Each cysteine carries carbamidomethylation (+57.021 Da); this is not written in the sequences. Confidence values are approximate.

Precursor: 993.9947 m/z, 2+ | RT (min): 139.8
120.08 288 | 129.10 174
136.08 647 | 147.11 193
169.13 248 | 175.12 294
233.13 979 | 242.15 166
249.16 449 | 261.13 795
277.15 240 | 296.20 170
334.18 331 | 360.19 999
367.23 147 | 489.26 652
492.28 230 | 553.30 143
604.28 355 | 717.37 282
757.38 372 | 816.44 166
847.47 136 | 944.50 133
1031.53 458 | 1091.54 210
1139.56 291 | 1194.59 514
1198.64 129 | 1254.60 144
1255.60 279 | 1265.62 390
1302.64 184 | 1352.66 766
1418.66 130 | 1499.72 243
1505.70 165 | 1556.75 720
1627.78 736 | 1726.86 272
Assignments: no ion series assigned
Possible identities: unassigned

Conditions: Conditions of this sample: organism: microbial mat metagenome (Epsilon- and Gammaproteobacteria); material: filamentous microbial biofilm; setting: shallow-water marine gas vent, about 3 m depth; extract: total protein, Laemmli buffer and urea, in-gel trypsin digest; method: label-free nanoLC-MS/MS, C18, Q Exactive HF, data-dependent acquisition. Proteins were digested with trypsin.